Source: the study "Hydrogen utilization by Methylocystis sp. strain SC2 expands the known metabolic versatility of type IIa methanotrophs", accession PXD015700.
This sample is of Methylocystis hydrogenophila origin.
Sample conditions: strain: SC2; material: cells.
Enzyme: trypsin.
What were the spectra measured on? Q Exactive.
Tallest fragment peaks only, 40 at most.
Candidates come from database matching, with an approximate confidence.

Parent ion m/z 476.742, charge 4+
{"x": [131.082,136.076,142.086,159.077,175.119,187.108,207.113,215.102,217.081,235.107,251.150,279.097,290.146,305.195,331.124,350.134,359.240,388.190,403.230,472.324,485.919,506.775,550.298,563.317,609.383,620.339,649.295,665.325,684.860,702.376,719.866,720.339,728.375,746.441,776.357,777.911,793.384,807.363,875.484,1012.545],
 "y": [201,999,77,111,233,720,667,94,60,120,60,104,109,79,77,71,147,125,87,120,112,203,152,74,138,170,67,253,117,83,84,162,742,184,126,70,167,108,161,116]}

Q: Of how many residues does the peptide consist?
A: 16 residues in total.

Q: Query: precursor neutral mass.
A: 1902.939 Da; that is (m/z − 1.00728) times 4.

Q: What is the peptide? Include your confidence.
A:
  AYDVSENLHEHHILAR - 0.99

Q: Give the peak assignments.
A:
136.076 → immonium Y
175.119 → y1
187.108 → VS internal
207.113 → a2
215.102 → DV internal
217.081 → SE internal
235.107 → b2
251.150 → LH internal
279.097 → YD internal
305.195 → y5²⁺
331.124 → SEN internal
350.134 → b3
359.240 → y3
472.324 → y4
485.919 → y12³⁺
506.775 → y8²⁺
563.317 → y9²⁺
609.383 → y5
620.339 → y10²⁺
684.860 → y11²⁺
719.866 → y12-NH3²⁺
728.375 → y12²⁺
746.441 → y6
777.911 → y13²⁺
875.484 → y7
1012.545 → y8
Apparently also in the isolation window: SAQDFLDR (2+, m/z 476.23): b2 159.077, y2 290.146, y3 403.230, y4 550.298, y5 665.325, y6 793.384